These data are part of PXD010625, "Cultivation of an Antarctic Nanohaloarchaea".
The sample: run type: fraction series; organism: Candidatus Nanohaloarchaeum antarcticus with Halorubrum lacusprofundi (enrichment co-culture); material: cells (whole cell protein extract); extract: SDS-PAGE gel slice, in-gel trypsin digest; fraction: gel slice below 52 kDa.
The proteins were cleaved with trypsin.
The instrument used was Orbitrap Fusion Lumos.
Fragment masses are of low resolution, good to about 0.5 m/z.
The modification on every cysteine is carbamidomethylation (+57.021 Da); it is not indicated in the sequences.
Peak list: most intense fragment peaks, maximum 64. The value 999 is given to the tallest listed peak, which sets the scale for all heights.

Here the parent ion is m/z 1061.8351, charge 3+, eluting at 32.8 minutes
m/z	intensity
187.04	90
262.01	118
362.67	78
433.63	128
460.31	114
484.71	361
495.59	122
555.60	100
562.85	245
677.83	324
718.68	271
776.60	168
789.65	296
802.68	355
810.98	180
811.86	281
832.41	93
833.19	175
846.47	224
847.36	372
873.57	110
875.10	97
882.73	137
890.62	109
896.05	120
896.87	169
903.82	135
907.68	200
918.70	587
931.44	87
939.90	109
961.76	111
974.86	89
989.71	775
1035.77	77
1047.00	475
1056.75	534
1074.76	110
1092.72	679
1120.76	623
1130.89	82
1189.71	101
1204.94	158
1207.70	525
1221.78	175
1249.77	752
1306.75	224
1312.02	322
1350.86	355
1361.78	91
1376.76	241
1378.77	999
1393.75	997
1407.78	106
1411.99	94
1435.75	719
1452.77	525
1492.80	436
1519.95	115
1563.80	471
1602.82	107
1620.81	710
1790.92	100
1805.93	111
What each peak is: y3 +TNK (362.67), y4 +A (433.63), y7 +VDE (776.60), y8 +M (907.68), y9 +Q (1035.77), y10 +G (1092.72), y11 +D (1207.70), y12 +V (1306.75), y13 +S (1393.75), y14 +V (1492.80), y18 (1805.93), y18^2 (903.82), y26^2 (1350.86), b5 (555.60), b7 +YA (789.65), b8 +E (918.70), b9 +A (989.71), b9^2 (495.59), b10 +M (1120.76), b11 +E (1249.77), b12 +E (1378.77), b13 +G (1435.75), b16^2 +KGA (846.47), b17 +V (1790.92), b17^2 (896.05), b18^2 +S (939.90), b20^2 +VD (1047.00), b23^2 +GQM (1204.94), b25^2 +VD (1312.02), b27^2 +EA (1411.99), b12-17 (1361.78), a9 (961.76), a11 (1221.78), a13 (1407.78), b6 or b13^2 (718.68), y16^2 or b15^2 (810.98), y17^2 or b25^3 (875.10), y8-17 or a8 (890.62), y15 or b14 (1563.80), y16-18 or b15-18 (1602.82), y16 or b15 (1620.81)
Sequence: RIVDAYAEAMEEGKGAVSVDGQMVDEATNK
Posterior probability: 0.99
Chemical formula: C132H215N37O50S2
Calculated monoisotopic mass: 3182.4860 Da
Precursor mass error: -0.8 ppm
Cleavages seen: 20 of 29
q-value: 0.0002
Order not fixed by the main ion series: R1-D4, Y6-A7, K14-A16, V24-D25, T28-K30